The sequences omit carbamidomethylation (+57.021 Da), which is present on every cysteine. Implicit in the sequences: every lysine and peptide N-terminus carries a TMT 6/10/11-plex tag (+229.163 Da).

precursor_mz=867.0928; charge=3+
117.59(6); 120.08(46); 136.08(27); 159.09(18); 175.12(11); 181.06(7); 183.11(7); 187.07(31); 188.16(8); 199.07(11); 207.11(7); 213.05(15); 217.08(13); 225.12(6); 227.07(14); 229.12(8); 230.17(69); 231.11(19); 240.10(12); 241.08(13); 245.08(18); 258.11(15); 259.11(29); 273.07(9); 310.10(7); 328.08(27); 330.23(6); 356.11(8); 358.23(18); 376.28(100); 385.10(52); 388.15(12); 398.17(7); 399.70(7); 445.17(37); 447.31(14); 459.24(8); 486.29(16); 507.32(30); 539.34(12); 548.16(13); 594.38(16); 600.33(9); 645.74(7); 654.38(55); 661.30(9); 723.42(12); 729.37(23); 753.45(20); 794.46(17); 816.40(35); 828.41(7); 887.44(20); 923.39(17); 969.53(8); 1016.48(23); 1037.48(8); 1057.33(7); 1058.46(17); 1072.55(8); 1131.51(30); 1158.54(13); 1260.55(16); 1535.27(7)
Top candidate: QQNESAEDEQELSEVFMK - 99%
Modified residues: only the fixed ones; Calculated monoisotopic mass: 2598.2525 Da; Cleavages seen: 14 of 17; Taxon: Homo sapiens
Identified fragments: 376.28: y(1), 507.32: y(2), 654.38: y(3), 753.45: y(4), 969.53: y(6), 358.23: b(1), 486.29: b(2), 600.33: b(3), 729.37: b(4), 816.40: b(5), 887.44: b(6), 1016.48: b(7), 1131.51: b(8), 1260.55: b(9), 330.23: a(1), 120.08: imm. F, 230.17: intact tag

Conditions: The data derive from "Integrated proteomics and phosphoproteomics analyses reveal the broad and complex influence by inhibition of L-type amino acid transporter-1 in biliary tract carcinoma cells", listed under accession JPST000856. Sample source (organism): Homo sapiens. Experimental condition: strain: KKU-100; material: biliary tract cancer cells; extract: whole proteome. The proteins underwent trypsin digestion. Instrument | Q Exactive.